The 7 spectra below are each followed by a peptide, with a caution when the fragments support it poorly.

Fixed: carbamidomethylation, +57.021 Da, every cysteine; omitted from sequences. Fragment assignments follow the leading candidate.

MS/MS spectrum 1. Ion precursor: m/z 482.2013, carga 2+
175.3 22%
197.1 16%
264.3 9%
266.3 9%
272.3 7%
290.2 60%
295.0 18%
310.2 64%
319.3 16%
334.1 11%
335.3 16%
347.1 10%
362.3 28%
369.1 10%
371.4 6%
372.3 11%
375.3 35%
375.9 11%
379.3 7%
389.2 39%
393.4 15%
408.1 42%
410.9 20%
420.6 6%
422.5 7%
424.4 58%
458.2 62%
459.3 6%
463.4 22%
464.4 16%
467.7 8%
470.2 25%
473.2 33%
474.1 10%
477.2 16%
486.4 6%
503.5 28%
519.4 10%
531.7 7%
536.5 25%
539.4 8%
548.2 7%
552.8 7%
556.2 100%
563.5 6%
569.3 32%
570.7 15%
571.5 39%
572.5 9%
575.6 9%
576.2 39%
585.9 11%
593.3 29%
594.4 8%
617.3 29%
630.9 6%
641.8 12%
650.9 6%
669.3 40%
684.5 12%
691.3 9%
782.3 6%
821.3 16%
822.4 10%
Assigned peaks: 175.3 (y1 +R), 290.2 (y2 +D), 389.2 (y3 +V), 556.2 (y4 +S(+79.97)), 669.3 (y5 +L), 335.3 (y5++), 782.3 (y6 +L), 295.0 (b2 +T(+79.97)L), 408.1 (b3 +L), 272.3 (y2-H2O), 458.2 (y4-H3PO4), 571.5 (y5-H3PO4), 684.5 (y6-H3PO4), 197.1 (b2-H3PO4), 310.2 (b3-H3PO4), 477.2 (b4-H3PO4), 576.2 (b5-H3PO4), 691.3 (b6-H3PO4), 473.2 (parent-H2O++), 459.3 (y4-H3PO4 13C), 572.5 (y5-H3PO4 13C)
Interpretation: T(+79.97)LLS(+79.97)VDR - 0.85; or T(+79.97)LIS(+79.97)VDR - 0.15
The sequence fits with Ile and with Leu.
Modified residues: phosphorylation on T1 and phosphorylation on S4
Monoisotopic mass: 962.3875 Da
Backbone bonds with an ion: 6 of 6

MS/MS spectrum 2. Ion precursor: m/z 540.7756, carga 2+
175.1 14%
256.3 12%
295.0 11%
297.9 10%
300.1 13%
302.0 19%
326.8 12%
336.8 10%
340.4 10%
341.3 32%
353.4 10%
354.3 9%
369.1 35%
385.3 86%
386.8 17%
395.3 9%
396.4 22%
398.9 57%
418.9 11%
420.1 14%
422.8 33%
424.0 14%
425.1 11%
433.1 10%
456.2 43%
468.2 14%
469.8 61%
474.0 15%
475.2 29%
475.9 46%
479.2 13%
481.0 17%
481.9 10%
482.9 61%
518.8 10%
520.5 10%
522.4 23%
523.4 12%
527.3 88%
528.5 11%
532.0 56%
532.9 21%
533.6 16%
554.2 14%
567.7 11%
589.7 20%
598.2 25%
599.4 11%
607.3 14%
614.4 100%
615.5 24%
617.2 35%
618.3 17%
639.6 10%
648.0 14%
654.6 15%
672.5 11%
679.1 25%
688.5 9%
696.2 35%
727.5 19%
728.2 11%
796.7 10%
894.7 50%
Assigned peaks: 175.1 (y1 +R), 385.3 (y3 +PL), 456.2 (y4 +A), 527.3 (y5 +A), 614.4 (y6 +S), 727.5 (y7 +L), 894.7 (y8 +S(+79.97)), 554.2 (b5), 696.2 (b7 +AA), 398.9 (y8-H3PO4++), 369.1 (b4-H3PO4), 607.3 (b6-H2O), 598.2 (b7-H3PO4), 532.0 (parent-H2O++), 615.5 (y6 13C)
Interpretation: SVS(+79.97)LSAAPLR - 0.90; or S(+79.97)VSLSAAPLR - 0.05
Same sequence; the site is what is uncertain.
Modified residues: phosphorylation on S3
Monoisotopic mass: 1079.5376 Da
Backbone bonds with an ion: 7 of 9

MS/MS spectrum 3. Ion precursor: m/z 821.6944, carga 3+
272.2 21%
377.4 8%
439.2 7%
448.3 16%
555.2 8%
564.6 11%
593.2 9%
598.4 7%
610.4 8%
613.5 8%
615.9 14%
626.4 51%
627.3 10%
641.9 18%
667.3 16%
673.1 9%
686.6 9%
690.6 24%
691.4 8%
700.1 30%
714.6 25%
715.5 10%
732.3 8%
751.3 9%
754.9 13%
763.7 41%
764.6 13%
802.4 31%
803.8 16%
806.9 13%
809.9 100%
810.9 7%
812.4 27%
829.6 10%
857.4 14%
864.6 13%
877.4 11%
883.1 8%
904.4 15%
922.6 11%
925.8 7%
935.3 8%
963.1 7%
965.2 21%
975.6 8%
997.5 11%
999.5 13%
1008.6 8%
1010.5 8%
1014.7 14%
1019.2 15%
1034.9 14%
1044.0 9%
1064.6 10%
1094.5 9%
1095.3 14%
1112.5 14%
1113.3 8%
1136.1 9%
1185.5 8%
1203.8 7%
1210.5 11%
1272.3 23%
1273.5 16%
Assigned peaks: 377.4 (y3 +TTR), 448.3 (y4 +A), 922.6 (y9), 1064.6 (y11 +AA), 1010.5 (y20++), 700.1 (b14++), 806.9 (b17++ +AAA), 857.4 (b18++ +T), 965.2 (b20++ +NT), 1008.6 (b21++ +S), 1044.0 (b22++ +A), 1094.5 (b23++ +T), 904.4 (y9-H2O), 975.6 (y10-H2O), 1019.2 (y21-H3PO4++), 555.2 (b6-H2O), 615.9 (b13-H3PO4++), 999.5 (b21-H2O++), 1034.9 (b22-H2O++), 1136.1 (b24-H2O++)
Interpretation: AGSLDES(+79.97)M(+15.99)AEAVAAAAATNTSATTR - 0.70; or AGS(+79.97)LDESM(+15.99)AEAVAAAAATNTSATTR - 0.20
Same sequence; the site is what is uncertain.

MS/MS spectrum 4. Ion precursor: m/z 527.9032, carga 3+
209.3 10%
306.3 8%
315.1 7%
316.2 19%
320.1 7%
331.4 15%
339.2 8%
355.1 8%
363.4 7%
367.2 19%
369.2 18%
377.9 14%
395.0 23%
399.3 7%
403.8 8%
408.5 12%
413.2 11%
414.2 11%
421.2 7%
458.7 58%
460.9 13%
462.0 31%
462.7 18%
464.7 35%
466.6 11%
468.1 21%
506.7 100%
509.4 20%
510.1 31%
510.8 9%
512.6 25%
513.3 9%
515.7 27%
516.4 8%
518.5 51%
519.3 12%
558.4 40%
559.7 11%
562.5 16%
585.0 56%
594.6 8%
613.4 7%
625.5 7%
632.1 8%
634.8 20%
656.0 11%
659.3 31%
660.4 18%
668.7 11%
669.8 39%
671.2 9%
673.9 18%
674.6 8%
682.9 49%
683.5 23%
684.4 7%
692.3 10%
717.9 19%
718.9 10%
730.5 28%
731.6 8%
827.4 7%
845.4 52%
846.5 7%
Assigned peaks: 558.4 (y6), 659.3 (y7 +T), 730.5 (y8 +A), 845.4 (y9 +D), 585.0 (y12++ +DAH), 634.8 (y13++ +V), 717.9 (y14++ +S(+79.97)), 315.1 (b2 +M(+15.99)S(+79.97)), 369.2 (b6++), 462.0 (b8++ +DA), 512.6 (b9++ +T), 827.4 (y9-H2O), 625.5 (y13-H2O++), 316.2 (b3-H3PO4), 320.1 (b6-H3PO4++), 377.9 (b7-H3PO4++), 413.2 (b8-H3PO4++), 669.8 (b14-H3PO4++), 414.2 (b3 or y9-H2O++), 660.4 (y7 13C), 731.6 (y8 13C), 846.5 (y9 13C)
Interpretation: M(+15.99)S(+79.97)VDAHDATGGIALK - 0.99
Modified residues: oxidation on M1 and phosphorylation on S2
Monoisotopic mass: 1580.6906 Da
Backbone bonds with an ion: 7 of 14

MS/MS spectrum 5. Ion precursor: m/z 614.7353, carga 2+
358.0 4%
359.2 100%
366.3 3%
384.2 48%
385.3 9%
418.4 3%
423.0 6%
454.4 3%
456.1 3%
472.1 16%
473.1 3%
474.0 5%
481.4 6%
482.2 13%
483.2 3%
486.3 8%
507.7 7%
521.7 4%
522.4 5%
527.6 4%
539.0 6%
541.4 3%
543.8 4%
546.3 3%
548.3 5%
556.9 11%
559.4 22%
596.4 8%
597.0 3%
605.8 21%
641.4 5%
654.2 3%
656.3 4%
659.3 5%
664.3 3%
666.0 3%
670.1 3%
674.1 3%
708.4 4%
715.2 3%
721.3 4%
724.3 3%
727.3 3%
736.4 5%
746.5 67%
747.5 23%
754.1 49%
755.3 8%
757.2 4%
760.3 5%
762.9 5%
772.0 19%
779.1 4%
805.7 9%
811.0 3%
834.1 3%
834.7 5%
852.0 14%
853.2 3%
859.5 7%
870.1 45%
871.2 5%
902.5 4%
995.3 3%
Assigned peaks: 359.2 (y3 +PSR), 472.1 (y4 +L), 559.4 (y5 +S), 670.1 (b5), 757.2 (b6 +S), 870.1 (b7 +L), 482.2 (y9-H3PO4++), 659.3 (b6-H3PO4), 852.0 (b7-H2O), 605.8 (parent-H2O++), 473.1 (y4 13C), 871.2 (b7 13C)
Interpretation: S(+79.97)TSS(+79.97)FSLPSR - 0.25; or S(+79.97)TS(+79.97)SFSLPSR - 0.20; or ST(+79.97)SS(+79.97)FSLPSR - 0.20; or ST(+79.97)S(+79.97)SFSLPSR - 0.10
Same sequence; the site is what is uncertain.

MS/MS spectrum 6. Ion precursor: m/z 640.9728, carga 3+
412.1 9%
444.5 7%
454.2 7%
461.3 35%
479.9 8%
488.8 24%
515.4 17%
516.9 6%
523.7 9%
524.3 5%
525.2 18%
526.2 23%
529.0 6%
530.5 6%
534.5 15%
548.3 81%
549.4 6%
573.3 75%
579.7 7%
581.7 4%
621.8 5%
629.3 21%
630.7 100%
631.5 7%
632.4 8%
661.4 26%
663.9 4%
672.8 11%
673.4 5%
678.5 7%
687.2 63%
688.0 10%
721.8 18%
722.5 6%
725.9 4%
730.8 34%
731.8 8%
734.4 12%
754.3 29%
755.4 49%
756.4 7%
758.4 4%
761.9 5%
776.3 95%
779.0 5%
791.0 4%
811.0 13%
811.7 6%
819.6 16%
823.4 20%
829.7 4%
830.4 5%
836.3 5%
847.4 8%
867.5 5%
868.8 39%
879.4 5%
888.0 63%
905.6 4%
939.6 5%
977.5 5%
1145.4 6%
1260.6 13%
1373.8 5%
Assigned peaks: 461.3 (y4), 548.3 (y5 +S), 661.4 (y6 +I), 776.3 (y7 +D), 847.4 (y8 +A), 734.4 (y14++), 791.0 (y15++ +L), 819.6 (y16++ +G), 868.8 (y17++ +V), 454.2 (b5), 525.2 (b6 +A), 836.3 (b9 +HSS), 1145.4 (b12 +S(+79.97)AA), 573.3 (b12++), 1260.6 (b13 +D), 1373.8 (b14 +I), 687.2 (b14++), 730.8 (b15++ +S), 823.4 (b17++ +NA), 888.0 (b18++ +E), 758.4 (y7-H2O), 830.4 (y8-NH3), 534.5 (y10-H2O++), 905.6 (b10-H3PO4), 488.8 (b11-H3PO4++), 524.3 (b12-H3PO4++), 630.7 (y12++ or b13++), 549.4 (y5 13C)
Interpretation: ALVGLAHSSS(+79.97)AADISNAEK - 0.55; or ALVGLAHSS(+79.97)SAADISNAEK - 0.25; or ALVGLAHS(+79.97)SSAADISNAEK - 0.20
Same sequence; the site is what is uncertain.

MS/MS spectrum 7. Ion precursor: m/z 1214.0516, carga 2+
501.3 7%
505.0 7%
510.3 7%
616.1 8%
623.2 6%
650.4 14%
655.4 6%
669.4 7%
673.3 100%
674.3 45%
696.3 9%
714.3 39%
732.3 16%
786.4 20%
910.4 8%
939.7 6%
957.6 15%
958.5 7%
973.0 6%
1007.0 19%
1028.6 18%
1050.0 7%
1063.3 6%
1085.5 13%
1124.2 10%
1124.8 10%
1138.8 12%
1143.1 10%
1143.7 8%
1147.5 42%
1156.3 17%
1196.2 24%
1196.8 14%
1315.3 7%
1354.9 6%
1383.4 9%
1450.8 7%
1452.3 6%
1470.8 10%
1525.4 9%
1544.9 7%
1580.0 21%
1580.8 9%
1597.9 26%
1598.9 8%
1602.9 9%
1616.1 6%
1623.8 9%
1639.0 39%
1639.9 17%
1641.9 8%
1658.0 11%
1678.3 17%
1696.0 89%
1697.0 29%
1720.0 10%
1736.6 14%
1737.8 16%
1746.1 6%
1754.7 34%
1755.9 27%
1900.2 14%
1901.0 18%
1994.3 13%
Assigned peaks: 673.3 (y7), 786.4 (y8 +L), 1028.6 (y12), 1470.8 (y16), 1696.0 (y19 +PGA), 1007.0 (y22++ +LGM(+15.99)), 1143.1 (y26++), 732.3 (b9), 957.6 (b12 +PGA), 1754.7 (b21), 655.4 (y7-H2O), 1597.9 (y19-H3PO4), 510.3 (b7-H2O), 714.3 (b9-H2O), 1623.8 (b20-H2O), 1736.6 (b21-H2O), 674.3 (y7 13C), 958.5 (b12 13C), 1598.9 (y19-H3PO4 13C), 1697.0 (y19 13C), 1737.8 (b21-H2O 13C)
Interpretation: AAGSGALGM(+15.99)PGASSTS(+79.97)GGGALPAASATR - 0.40; or AAGSGALGM(+15.99)PGASS(+79.97)TSGGGALPAASATR - 0.20; or AAGSGALGM(+15.99)PGASST(+79.97)SGGGALPAASATR - 0.20; or AAGSGALGM(+15.99)PGAS(+79.97)STSGGGALPAASATR - 0.10
Same sequence; the site is what is uncertain.

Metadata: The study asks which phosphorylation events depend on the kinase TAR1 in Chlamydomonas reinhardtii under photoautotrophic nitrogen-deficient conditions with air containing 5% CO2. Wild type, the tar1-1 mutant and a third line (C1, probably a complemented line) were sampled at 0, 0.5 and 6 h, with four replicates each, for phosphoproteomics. Digestion of the proteins employed trypsin. Data acquired on LTQ Orbitrap. Fragment masses are of low resolution, good to about 0.5 m/z.